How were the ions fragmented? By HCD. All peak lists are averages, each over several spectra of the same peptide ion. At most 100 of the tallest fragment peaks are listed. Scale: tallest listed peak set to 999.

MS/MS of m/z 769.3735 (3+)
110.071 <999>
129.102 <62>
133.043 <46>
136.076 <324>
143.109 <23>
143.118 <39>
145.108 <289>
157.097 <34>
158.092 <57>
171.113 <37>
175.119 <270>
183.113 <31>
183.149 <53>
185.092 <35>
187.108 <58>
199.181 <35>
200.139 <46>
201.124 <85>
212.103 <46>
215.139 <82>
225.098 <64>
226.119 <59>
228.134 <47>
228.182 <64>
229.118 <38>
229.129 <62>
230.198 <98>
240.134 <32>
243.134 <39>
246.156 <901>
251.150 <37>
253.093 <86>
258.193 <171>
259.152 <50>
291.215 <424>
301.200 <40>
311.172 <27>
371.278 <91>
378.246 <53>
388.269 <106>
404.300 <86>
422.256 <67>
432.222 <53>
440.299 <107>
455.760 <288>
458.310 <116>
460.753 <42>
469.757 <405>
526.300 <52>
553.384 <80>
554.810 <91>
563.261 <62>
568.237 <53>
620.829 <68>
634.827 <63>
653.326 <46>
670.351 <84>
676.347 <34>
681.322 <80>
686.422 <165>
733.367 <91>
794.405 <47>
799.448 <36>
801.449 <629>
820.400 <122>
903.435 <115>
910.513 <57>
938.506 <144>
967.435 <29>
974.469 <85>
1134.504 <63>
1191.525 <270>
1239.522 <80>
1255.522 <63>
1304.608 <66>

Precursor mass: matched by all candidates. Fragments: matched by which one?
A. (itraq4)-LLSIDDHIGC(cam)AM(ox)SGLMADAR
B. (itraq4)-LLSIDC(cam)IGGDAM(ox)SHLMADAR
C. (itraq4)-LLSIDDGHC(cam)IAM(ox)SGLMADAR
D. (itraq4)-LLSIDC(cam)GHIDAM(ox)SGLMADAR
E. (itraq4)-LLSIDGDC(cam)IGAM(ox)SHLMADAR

(A)
b and y ions matched in the spectrum: 20 for A, 9 for B, 15 for C, 14 for D and 9 for E.

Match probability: 99%
Explained peaks:
175.119	y1 +R
246.156	y2 +A
432.222	y4 +AD
563.261	y5 +M
676.347	y6 +L
733.367	y7 +G
820.400	y8 +S
967.435	y9 +M(ox)
1255.522	y12 +GC(cam)A
258.193	b1 +(itraq4)-L
371.278	b2 +L
458.310	b3 +S
686.422	b5 +ID
801.449	b6 +D
938.506	b7 +H
469.757	b7^2+
526.300	b8^2+ +I
554.810	b9^2+ +G
634.827	b10^2+ +C(cam)
670.351	b11^2+ +A
158.092	y1-NH3
229.129	y2-NH3
903.435	y9-CH4SO
974.469	y10-CH4SO
1134.504	y11-CH4SO
1191.525	y12-CH4SO
1304.608	y13-CH4SO
440.299	b3-H2O
553.384	b4-H2O
460.753	b7-H2O^2+
230.198	a1
910.513	a7
143.118	int(IG-CO)
171.113	int(IG)
183.113	int(LS-H2O)
201.124	int(LS)
225.098	int(DH-CO)
229.118	int(ID)
251.150	int(HI)
253.093	int(DH)
110.071	imm H
133.043	imm C(cam)
145.108	tag ion